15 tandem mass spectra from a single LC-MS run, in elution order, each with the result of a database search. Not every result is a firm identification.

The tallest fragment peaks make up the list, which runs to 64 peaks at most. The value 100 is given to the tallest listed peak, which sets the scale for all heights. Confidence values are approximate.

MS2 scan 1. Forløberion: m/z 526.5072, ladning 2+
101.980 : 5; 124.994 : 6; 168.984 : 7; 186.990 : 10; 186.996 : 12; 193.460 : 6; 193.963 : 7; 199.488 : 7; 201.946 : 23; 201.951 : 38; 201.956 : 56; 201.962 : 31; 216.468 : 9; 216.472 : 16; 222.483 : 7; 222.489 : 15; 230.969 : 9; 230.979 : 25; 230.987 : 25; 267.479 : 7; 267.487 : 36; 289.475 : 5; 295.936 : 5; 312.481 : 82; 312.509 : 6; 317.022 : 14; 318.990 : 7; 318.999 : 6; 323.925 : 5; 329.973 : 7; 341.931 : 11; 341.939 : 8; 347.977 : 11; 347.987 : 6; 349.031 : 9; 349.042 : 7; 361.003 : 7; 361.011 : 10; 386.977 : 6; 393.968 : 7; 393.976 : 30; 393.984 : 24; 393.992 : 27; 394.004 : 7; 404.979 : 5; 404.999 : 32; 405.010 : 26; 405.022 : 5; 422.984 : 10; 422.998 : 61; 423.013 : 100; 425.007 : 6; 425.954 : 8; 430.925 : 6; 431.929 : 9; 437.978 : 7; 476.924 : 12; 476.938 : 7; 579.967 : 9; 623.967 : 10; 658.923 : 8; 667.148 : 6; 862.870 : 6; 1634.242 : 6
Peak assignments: no ion series assigned
First choice: no reliable match
Neutral mass: 1051.000 Da

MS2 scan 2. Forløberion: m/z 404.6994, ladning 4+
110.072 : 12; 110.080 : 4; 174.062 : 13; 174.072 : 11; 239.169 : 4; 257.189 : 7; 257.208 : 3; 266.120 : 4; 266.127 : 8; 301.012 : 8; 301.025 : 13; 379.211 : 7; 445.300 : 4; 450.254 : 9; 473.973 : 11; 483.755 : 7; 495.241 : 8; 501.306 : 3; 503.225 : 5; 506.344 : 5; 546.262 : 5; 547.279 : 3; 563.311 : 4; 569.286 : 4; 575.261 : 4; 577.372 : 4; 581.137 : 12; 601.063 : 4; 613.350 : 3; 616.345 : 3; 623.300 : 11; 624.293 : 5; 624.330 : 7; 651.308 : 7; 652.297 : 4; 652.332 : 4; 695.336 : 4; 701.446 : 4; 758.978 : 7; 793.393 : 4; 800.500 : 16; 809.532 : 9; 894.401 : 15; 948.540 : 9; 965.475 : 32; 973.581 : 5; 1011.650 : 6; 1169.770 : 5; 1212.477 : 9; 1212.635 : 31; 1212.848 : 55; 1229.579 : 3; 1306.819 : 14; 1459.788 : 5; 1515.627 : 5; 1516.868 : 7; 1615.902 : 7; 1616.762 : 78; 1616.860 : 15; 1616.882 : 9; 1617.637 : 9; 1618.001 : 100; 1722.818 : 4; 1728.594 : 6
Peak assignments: no ion series assigned
First choice: unassigned
Neutral mass: 1614.768 Da

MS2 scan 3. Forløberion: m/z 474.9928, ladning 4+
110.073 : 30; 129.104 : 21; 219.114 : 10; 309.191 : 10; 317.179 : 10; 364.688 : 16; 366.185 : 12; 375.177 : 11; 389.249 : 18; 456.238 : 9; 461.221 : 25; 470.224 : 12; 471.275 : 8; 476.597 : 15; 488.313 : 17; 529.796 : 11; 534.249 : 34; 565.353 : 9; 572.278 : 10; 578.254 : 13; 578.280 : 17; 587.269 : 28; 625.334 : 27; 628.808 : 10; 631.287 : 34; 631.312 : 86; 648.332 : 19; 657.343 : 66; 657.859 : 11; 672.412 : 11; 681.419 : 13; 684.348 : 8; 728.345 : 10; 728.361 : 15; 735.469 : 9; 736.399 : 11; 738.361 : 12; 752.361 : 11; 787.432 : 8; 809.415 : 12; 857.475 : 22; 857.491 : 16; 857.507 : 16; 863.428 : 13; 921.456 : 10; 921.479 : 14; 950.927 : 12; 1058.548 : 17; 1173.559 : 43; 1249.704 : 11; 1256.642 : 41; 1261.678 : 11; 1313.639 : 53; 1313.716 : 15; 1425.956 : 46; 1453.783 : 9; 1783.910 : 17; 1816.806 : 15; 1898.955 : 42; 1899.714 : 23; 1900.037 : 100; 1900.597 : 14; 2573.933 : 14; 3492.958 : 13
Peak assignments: 728.361: y13^2; 470.224: b8^2; 572.278: b10^2 +GF; 1256.642: b11 +L; 628.808: b11^2; 1313.639: b12 +G; 736.399: y7-18; 921.456: b8-18; 461.221: b8-18^2; 648.332: b12-18^2; 110.073: immonium H
First choice: KPCIM(ox)HVNGFLGAFLFS (70%); alternatively something unlisted (30%)
Neutral mass: 1895.942 Da

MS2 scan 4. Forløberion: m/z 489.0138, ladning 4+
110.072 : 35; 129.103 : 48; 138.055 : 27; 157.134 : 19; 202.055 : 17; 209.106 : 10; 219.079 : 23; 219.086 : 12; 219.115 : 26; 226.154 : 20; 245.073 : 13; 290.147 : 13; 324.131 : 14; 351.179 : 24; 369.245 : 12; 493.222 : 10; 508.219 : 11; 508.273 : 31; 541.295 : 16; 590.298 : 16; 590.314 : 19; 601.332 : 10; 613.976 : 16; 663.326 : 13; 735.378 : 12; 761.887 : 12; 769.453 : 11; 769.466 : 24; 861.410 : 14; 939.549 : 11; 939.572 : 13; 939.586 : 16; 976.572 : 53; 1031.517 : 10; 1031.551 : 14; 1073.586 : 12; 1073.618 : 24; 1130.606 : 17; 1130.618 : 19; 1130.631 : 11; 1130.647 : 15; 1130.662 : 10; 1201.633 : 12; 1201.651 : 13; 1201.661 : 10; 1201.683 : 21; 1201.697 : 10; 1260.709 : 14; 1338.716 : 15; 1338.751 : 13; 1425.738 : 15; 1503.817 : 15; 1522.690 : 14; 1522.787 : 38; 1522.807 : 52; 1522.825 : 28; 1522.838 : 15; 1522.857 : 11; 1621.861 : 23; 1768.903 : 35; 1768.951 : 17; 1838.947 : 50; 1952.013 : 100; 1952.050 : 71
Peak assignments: 1031.551: y10; 1130.618: y11 +V; 1201.651: y12 +A; 601.332: y12^2; 1338.716: y13 +H; 1425.738: y14 +S; 1522.807: y15 +P; 761.887: y15^2; 508.273: y15^3; 1621.861: y16 +V; 541.295: y16^3; 1768.903: y17 +M(ox); 590.298: y17^3; 613.976: y18^3 +A; 245.073: y2-18; 157.134: a2; 110.072: immonium H
First choice: LAM(ox)VPSHAVVARTVGGKED (90%)
Intensity explained: 26%
Neutral mass: 1952.026 Da

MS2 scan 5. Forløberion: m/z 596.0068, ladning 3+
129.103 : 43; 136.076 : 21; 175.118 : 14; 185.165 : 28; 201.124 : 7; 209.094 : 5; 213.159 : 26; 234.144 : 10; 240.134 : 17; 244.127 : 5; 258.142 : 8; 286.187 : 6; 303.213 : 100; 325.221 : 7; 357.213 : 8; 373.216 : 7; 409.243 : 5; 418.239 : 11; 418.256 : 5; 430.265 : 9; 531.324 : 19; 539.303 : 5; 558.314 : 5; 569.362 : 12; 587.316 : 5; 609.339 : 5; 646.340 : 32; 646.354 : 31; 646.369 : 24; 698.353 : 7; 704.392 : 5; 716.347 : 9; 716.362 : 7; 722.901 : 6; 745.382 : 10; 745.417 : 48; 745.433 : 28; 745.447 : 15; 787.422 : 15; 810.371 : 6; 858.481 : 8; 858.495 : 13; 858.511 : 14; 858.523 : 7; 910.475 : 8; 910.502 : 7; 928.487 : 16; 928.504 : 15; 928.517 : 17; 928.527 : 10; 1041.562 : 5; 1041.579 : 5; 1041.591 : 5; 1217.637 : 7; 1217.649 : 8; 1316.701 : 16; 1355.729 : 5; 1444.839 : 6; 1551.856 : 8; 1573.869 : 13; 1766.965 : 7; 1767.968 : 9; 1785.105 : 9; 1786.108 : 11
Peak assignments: 175.118: y1 +R; 303.213: y2 +K; 418.239: y3 +D; 531.324: y4 +I; 646.354: y5 +D; 745.417: y6 +V; 373.216: y6^2; 858.511: y7 +I; 1217.649: y11; 609.339: y11^2; 1316.701: y12 +V; 1444.839: y13 +K; 722.901: y13^2; 1573.869: y14 +E; 787.422: y14^2; 558.314: y15^3 +V; 213.159: b2 +IV; 569.362: b5 +EKV; 357.213: b7^2 +SG; 928.504: b9 +SQ; 1041.591: b10 +I; 286.187: y2-17; 910.502: b9-18; 185.165: a2; 240.134: EK-18 internal; 244.127: DK internal; 258.142: EK internal
First choice: IVEKVSGSQIVDIDKR (99%)
Intensity explained: 53%
Neutral mass: 1784.999 Da

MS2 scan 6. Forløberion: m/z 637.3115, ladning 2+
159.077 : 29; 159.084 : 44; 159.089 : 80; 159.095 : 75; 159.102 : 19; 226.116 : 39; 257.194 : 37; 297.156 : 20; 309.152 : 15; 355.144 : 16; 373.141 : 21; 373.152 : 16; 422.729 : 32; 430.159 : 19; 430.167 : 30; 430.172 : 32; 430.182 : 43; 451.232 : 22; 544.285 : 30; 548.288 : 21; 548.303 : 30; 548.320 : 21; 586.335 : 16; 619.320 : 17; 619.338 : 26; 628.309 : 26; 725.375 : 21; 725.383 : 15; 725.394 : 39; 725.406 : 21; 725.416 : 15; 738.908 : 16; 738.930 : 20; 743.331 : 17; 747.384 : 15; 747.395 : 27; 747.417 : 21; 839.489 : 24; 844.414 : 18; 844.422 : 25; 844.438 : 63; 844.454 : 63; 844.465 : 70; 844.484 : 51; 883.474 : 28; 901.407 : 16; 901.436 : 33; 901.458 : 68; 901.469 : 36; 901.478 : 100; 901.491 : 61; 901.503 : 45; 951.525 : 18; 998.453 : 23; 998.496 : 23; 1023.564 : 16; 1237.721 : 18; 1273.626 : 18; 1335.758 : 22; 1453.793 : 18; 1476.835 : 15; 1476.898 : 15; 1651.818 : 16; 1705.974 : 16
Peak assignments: 548.303: y6; 619.338: y7 +A; 747.395: y9 +GA; 844.454: y10 +P; 422.729: y10^2; 901.478: y11 +G; 451.232: y11^2; 544.285: y12^2 +W; 373.152: b3 +DAW; 430.172: b4 +G; 998.453: b11; 883.474: y11-18; 355.144: b3-18; 159.077: a2; 628.309: parent-18^2; 226.116: PGA internal; 297.156: PGAA internal; 159.089: immonium W
First choice: DAWGPGAAKSGVGT (99%)
Intensity explained: 33%
Neutral mass: 1272.608 Da

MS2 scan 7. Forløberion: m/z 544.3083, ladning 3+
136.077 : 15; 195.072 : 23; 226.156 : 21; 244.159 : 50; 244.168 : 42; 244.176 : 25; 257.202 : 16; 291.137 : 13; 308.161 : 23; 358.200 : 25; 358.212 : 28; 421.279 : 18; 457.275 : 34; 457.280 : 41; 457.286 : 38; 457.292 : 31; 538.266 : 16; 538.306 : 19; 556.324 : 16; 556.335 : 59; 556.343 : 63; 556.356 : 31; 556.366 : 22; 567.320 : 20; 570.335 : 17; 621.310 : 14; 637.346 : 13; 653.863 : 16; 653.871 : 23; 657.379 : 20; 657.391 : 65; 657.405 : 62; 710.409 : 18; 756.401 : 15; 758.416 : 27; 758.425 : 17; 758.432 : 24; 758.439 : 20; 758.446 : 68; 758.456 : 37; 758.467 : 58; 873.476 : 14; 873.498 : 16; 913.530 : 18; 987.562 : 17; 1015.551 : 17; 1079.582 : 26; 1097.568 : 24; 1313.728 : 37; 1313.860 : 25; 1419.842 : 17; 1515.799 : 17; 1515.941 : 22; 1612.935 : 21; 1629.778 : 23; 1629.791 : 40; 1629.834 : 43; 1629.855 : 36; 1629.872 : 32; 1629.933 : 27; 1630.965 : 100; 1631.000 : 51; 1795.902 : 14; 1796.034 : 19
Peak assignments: 244.168: y2 +PK; 358.212: y3 +N; 457.275: y4 +V; 556.343: y5 +V; 657.391: y6 +T; 758.439: y7 +T; 653.871: y12^2; 1419.842: y13 +I; 710.409: y13^2; 873.476: b8; 226.156: y2-18; 308.161: b3-17; 756.401: b7-18; 538.306: parent-18^3; 136.077: immonium Y
First choice: NPIYKSAVTTVVNPK (99%)
Intensity explained: 22%
Neutral mass: 1629.903 Da

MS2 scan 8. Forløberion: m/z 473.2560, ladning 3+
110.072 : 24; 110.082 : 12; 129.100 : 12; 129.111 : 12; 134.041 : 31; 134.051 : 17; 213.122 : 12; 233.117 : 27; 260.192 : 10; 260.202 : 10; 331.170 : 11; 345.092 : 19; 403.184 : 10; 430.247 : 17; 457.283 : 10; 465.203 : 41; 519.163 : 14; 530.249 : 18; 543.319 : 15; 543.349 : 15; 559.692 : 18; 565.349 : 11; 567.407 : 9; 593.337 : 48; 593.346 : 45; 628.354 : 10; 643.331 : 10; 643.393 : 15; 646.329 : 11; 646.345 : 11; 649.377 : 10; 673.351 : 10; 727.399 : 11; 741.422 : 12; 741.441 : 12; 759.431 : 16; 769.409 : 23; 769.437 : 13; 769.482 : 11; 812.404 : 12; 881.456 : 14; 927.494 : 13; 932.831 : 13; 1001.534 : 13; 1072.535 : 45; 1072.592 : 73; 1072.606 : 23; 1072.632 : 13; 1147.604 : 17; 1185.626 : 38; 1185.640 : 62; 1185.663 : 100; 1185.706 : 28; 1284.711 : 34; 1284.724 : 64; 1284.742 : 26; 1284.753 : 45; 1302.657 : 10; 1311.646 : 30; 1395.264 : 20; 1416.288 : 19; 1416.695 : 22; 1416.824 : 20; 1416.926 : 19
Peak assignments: 233.117: y2 +VD; 430.247: b4; 543.319: b5 +L; 1001.534: b10; 1072.592: b11 +A; 1185.663: b12 +I; 593.337: b12^2; 1284.724: b13 +V; 741.422: b7-17
First choice: GPKFLKSGDAAIVD (65%); alternatively something unlisted (35%)
Neutral mass: 1416.746 Da

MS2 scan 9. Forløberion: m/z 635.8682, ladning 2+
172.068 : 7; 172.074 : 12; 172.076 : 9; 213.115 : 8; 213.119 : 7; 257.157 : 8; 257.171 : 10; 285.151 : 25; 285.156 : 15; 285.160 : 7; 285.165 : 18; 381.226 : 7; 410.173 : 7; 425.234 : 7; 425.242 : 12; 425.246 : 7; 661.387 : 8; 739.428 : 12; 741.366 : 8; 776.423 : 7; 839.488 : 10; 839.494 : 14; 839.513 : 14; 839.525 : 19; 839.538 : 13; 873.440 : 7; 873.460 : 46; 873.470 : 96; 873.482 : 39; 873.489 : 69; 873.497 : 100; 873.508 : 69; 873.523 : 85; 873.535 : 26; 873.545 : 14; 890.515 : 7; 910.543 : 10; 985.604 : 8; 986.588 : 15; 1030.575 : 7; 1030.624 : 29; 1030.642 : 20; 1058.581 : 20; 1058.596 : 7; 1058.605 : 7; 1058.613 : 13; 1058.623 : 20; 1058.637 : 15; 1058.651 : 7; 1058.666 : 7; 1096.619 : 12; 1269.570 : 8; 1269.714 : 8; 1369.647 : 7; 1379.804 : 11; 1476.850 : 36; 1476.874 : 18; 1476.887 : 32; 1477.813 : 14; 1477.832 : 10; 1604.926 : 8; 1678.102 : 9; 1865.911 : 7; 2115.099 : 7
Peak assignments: 873.497: y9; 986.588: y10 +I; 172.074: b2 +GN; 285.156: b3 +L; 890.515: b9; 1058.613: b11 +PA; 257.157: a3; 1030.624: a11
First choice: GNLIPARPAPAPP (85%); alternatively something unlisted (15%)
Intensity explained: 16%
Neutral mass: 1269.722 Da

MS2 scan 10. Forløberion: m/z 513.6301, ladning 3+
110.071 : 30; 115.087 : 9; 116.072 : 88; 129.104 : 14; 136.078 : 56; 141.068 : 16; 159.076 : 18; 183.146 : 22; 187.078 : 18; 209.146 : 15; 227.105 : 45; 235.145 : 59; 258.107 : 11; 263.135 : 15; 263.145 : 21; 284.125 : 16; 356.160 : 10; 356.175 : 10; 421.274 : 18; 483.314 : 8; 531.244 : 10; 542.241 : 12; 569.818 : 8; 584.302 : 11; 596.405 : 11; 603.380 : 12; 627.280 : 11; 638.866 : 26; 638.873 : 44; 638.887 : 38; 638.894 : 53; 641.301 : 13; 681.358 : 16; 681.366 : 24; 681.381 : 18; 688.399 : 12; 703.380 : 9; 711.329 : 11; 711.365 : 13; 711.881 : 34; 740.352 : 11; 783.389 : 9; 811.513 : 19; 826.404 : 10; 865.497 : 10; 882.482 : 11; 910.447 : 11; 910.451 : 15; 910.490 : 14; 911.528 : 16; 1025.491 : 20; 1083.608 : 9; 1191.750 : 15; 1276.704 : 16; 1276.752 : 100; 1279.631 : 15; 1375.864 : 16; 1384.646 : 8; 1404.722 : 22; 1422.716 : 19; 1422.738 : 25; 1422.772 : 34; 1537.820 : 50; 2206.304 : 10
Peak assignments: 584.302: y6; 681.366: y7 +P; 865.497: y9 +AL; 1276.752: y13; 638.873: y13^2; 688.399: y14^2 +V; 263.135: b2 +YV; 1083.608: b11; 235.145: a2; 136.078: immonium Y
First choice: YVAIARALPAGPRPS (40%); alternatively something unlisted (60%)
Neutral mass: 1537.868 Da

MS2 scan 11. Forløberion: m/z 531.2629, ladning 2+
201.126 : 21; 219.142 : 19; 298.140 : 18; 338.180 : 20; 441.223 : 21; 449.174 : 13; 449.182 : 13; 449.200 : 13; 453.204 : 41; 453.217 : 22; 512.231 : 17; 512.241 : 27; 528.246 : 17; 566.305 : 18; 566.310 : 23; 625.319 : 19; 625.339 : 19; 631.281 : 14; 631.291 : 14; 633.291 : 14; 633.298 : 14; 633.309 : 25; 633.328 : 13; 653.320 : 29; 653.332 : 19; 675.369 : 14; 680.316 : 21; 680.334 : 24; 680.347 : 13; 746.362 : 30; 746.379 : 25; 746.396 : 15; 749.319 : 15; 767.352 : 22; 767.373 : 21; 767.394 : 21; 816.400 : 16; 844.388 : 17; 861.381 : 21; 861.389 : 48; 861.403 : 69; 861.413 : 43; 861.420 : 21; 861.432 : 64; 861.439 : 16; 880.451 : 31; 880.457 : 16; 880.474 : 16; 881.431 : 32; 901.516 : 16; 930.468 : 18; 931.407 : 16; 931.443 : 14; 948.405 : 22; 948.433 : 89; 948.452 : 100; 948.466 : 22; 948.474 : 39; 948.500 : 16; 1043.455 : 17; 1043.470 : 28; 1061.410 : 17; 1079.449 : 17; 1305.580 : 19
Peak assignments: no ion series assigned
First choice: no reliable match
Neutral mass: 1060.511 Da

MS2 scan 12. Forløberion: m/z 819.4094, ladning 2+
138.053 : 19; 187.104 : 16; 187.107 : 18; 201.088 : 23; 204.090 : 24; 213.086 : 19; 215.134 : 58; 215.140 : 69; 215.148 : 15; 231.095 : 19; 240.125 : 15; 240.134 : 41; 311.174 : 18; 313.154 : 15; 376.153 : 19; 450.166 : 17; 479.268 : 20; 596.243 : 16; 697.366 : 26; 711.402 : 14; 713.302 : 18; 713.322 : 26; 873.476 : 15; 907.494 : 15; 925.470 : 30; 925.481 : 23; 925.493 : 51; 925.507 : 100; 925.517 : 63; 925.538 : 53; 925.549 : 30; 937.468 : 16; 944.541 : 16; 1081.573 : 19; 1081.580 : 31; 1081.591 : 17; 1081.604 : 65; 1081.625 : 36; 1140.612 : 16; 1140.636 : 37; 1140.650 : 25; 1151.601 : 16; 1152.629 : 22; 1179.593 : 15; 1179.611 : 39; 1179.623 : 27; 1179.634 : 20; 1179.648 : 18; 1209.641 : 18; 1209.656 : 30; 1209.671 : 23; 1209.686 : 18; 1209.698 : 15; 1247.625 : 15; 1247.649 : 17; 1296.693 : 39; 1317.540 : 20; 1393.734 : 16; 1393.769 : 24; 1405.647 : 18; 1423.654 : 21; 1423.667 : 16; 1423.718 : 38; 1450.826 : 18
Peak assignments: 215.140: y2 +PV; 925.507: y8; 1081.604: y10 +GV; 1152.629: y11 +A; 1209.656: y12 +G; 1296.693: y13 +S; 1393.734: y14 +P; 697.366: y14^2; 713.302: b8; 1423.667: b14; 907.494: y8-18; 596.243: b7-18; 1405.647: b14-18
First choice: EDPSGAGVPRTLENPV (90%)
Intensity explained: 27%
Neutral mass: 1636.804 Da

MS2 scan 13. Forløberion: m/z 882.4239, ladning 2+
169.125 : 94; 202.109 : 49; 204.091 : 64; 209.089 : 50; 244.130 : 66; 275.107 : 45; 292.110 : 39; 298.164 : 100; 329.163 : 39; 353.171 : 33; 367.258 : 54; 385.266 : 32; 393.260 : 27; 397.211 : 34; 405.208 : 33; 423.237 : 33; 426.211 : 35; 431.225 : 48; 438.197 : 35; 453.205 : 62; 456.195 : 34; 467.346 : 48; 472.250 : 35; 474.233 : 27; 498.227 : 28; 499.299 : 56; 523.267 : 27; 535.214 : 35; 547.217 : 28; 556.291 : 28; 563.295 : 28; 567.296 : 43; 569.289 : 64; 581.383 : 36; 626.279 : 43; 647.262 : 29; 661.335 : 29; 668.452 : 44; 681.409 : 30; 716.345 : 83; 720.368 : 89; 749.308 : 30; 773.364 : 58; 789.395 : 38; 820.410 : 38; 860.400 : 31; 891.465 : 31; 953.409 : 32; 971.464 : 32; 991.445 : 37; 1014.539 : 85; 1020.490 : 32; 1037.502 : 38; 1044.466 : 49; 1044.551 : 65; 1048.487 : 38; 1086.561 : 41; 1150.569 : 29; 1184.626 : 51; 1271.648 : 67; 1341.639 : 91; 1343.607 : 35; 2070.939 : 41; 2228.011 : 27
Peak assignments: 716.345: y7; 773.364: y8 +G; 860.400: y9 +S; 1044.466: y11 +PS; 1341.639: y14 +PEA; 720.368: b7; 1048.487: b11; 209.089: b2-18; 405.208: b4-18
First choice: EPPVPEAPSSGPPSSSLE (85%); alternatively something unlisted (15%)
Intensity explained: 18%
Neutral mass: 1762.833 Da

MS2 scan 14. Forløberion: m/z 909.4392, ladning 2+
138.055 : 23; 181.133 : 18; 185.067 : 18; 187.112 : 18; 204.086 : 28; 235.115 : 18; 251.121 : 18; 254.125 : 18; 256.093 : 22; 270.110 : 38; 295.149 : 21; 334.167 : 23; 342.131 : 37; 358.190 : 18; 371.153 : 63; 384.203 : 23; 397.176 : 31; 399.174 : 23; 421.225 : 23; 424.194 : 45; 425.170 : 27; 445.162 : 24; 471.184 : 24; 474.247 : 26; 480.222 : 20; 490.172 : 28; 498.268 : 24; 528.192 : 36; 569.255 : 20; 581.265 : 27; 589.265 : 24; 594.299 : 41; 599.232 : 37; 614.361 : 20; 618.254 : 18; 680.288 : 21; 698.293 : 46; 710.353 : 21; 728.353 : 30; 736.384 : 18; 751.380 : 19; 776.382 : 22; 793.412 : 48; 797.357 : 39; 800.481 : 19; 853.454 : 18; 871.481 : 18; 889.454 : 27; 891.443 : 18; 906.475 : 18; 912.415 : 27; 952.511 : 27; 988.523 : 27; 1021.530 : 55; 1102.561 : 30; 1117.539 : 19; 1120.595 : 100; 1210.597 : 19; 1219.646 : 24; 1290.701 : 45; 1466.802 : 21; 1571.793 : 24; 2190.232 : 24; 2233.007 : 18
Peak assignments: 736.384: y7; 793.412: y8 +G; 906.475: y9 +L; 1021.530: y10 +D; 1120.595: y11 +V; 1219.646: y12 +V; 1290.701: y13 +A; 270.110: b3 +GPD; 528.192: b5 +EE; 599.232: b6 +A; 698.293: b7 +V; 797.357: b8 +V; 1210.597: b12; 776.382: y8-17; 889.454: y9-17; 1102.561: y11-18; 680.288: b7-18; 342.131: PDE internal
First choice: GPDEEAVVDLGKTSSTVN (99%)
Intensity explained: 37%
Neutral mass: 1816.864 Da

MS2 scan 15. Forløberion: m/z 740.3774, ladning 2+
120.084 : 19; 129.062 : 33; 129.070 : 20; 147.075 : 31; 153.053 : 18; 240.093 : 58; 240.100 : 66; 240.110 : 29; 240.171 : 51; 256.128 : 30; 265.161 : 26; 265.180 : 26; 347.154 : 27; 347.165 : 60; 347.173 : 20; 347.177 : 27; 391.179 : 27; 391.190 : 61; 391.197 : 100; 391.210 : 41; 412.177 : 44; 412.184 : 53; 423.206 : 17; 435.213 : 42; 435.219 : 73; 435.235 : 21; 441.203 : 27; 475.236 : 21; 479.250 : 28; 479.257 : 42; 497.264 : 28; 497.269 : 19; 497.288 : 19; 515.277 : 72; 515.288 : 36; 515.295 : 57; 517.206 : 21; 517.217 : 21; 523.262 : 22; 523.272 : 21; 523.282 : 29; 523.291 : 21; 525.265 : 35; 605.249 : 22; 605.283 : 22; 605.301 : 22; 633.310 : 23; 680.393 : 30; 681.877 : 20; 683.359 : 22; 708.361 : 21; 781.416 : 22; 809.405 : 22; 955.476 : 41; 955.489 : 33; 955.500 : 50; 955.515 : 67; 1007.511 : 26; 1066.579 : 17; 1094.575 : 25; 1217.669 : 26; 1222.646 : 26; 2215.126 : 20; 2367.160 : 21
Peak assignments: 147.075: y1 +Q; 515.277: y5; 955.489: y11; 1222.646: y14 +PGI; 412.184: b4; 525.265: b5 +I; 497.269: y5-18; 240.100: b2-18; 605.301: b6-17
First choice: (ac)-SQPGIPASGGAPASLQ (90%)
Intensity explained: 17%
Neutral mass: 1478.740 Da

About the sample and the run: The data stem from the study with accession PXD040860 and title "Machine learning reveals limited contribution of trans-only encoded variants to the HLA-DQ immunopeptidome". The sample was sourced from Homo sapiens. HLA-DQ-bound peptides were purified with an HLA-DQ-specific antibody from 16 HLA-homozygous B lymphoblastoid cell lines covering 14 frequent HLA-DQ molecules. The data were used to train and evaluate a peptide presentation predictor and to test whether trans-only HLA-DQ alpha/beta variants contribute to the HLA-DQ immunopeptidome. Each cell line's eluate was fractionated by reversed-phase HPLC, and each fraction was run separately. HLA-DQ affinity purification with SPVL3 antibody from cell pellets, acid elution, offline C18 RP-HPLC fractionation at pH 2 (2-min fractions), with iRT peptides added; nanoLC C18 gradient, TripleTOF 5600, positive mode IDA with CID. Conditions of this sample: run type: fraction series; strain: IHW09043; material: HLA-homozygous B lymphoblastoid cells; medium: RPMI with 15% fetal bovine serum and sodium pyruvate; extract: HLA-DQ-bound peptides (SPVL3 antibody affinity eluate); fraction: RP-HPLC fraction 19. Enzyme field: none; sample not digested. Measured on TripleTOF 5600.